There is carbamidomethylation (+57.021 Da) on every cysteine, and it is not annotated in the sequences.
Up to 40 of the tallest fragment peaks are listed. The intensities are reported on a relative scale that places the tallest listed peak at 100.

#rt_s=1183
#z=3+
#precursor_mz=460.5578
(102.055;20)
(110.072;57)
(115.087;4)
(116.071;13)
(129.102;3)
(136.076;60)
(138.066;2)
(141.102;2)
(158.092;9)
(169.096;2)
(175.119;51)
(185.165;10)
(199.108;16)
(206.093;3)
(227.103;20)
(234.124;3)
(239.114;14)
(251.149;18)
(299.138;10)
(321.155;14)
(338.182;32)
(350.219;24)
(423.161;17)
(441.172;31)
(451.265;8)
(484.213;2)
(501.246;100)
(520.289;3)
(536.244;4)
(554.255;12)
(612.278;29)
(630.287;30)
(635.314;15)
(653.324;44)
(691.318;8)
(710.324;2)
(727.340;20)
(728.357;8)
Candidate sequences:
1. VLHTSDPEYYR | very strong, 99%
Molecular formula: C62H90N16O20; Observed mass: 1378.652 Da
Peak annotations: 102.055: imm E, 110.072: imm H, 136.076: imm Y, 158.092: y1-17, 175.119: y1, 185.165: a2, 199.108: int. PE-28, 227.103: int. PE, 239.114: int. HT, 251.149: int. LH, 321.155: y2-17, 338.182: y2, 350.219: b3, 441.172: int. HTSD, 451.265: b4, 501.246: y3, 520.289: b5-18, 612.278: y4-18, 630.287: y4, 635.314: b6-18, 653.324: b6, 727.340: y5

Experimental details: organism=Microbacterium sp. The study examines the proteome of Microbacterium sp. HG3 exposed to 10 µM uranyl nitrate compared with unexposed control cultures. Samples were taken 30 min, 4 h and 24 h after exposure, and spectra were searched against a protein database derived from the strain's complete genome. Recorded for this sample: strain: HG3. Cleavage enzyme: trypsin. These spectra were measured on Q Exactive HF.